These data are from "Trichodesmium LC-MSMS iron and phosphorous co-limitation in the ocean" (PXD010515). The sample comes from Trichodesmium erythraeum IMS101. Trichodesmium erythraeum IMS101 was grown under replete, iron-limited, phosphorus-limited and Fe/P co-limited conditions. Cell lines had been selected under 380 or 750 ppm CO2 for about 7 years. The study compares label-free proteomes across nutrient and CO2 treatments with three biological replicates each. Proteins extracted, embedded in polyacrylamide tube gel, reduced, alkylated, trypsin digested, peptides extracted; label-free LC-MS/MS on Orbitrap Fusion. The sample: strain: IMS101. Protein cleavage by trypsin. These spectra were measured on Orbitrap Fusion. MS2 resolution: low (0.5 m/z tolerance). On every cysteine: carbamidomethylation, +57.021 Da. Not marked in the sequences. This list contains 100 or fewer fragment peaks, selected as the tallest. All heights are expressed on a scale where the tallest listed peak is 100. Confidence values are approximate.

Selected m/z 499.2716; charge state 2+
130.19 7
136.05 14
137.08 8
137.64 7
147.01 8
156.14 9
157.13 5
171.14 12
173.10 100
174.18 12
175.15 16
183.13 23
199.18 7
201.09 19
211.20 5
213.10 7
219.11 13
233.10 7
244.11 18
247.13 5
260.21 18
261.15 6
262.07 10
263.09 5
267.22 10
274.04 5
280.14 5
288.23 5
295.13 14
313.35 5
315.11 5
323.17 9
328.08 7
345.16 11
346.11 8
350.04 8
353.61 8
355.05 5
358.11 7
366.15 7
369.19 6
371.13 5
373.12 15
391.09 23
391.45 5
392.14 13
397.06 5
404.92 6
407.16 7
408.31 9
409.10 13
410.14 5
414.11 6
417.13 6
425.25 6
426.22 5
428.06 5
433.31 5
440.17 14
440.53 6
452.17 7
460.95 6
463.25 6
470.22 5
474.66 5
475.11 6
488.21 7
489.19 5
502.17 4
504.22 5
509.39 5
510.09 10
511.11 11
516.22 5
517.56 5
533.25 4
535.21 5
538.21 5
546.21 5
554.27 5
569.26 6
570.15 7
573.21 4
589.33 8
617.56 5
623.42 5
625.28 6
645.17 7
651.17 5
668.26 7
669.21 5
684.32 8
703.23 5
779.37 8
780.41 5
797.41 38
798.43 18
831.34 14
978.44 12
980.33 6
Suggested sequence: SIENFFLK
Reliability: confident
Modified residues: none; Theoretical neutral mass: 996.5280 Da; Error: +0.6 ppm; Protein: Helicase-like (Tery_4276, Q10WV1); Position in protein: 715-722; Measured neutral mass: 996.529 Da; Residues whose order the peaks leave open: S1-I2, E3-N4
Peak assignments:
147.01 → y1
260.21 → y2
407.16 → y3
554.27 → y4
797.41 → y6
201.09 → b2
779.37 → y6-H2O
183.13 → b2-H2O
573.21 → b5-H2O
173.10 → a2
798.43 → y6 13C